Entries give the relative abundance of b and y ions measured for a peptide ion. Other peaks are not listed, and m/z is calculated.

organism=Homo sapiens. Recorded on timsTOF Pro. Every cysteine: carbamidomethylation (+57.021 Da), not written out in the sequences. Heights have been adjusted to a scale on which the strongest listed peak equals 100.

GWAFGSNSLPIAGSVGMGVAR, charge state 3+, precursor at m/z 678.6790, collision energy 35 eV
557.8055 : 87 <y(12) 2+>
590.3079 : 100 <y(6)>
720.3100 : 47 <b(7)>
833.4298 : 38 <y(9)>
904.4669 : 71 <y(10)>
1017.5510 : 33 <y(11)>
1114.6038 : 91 <y(12)>

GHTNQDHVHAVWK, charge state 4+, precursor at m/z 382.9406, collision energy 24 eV
252.1525 : 100 <y(4) 2+>
296.1353 : 68 <b(3)>
320.6819 : 49 <y(5) 2+>
333.1921 : 60 <y(2)>
370.2161 : 54 <y(6) 2+>
395.6650 : 66 <b(7) 2+>
410.1783 : 78 <b(4)>
432.2605 : 49 <y(3)>
438.7456 : 62 <y(7) 2+>
503.2976 : 30 <y(4)>
513.7286 : 53 <b(9) 2+>
538.2368 : 40 <b(5)>
549.2472 : 36 <b(10) 2+>
640.3566 : 6 <y(5)>
653.2638 : 37 <b(6)>
739.4250 : 54 <y(6)>
790.3227 : 74 <b(7)>
889.3911 : 6 <b(8)>

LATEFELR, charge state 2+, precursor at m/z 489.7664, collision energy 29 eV
288.2030 : 43 <y(2)>
417.2456 : 60 <y(3)>
564.3140 : 37 <y(4)>
693.3566 : 46 <y(5)>
794.4043 : 100 <y(6)>
804.4138 : 51 <b(7)>
865.4414 : 73 <y(7)>

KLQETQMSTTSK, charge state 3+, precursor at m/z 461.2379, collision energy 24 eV
335.1925 : 90 <y(3)>
370.2449 : 52 <b(3)>
436.2402 : 56 <y(4)>
499.2875 : 100 <b(4)>
523.2722 : 82 <y(5)>
524.2606 : 78 <b(9) 2+>
600.3351 : 35 <b(5)>
654.3127 : 83 <y(6)>
728.3937 : 49 <b(6)>
782.3713 : 42 <y(7)>
859.4342 : 36 <b(7)>
1047.5139 : 31 <b(9)>